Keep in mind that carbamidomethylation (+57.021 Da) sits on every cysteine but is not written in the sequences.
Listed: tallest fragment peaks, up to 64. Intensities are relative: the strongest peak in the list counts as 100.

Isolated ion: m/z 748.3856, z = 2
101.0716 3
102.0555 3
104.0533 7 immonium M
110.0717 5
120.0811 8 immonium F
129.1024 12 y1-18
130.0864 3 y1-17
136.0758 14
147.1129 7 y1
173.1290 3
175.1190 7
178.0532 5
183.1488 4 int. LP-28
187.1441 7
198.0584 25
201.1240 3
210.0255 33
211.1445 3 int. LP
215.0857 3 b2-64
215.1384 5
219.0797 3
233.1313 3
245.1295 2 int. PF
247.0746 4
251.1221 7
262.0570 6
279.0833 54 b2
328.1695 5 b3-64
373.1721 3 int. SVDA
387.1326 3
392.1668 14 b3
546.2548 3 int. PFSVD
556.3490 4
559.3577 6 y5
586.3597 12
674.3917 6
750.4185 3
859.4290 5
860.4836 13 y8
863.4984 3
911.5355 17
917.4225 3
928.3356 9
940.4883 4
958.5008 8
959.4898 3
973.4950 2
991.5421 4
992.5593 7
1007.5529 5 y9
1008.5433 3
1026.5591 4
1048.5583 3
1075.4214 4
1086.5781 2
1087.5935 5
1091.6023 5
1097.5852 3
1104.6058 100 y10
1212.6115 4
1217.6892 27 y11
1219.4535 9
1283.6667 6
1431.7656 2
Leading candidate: MM[Oxidation]LPFSVDANKVK
Match confidence: 0.65
Not ruled out: M[Oxidation]MLPFSVDANKVK, probability 0.30
Too few site-determining ions to place the modification firmly.
Protein match: Hsp20/alpha crystallin superfamily protein (ACA1_209250, L8GZP5)

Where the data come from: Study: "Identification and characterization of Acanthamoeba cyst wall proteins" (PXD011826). Sample source (organism): Acanthamoeba castellanii str. Neff. Sample conditions: strain: Neff; material: purified mature cyst walls. Proteins were digested with trypsin.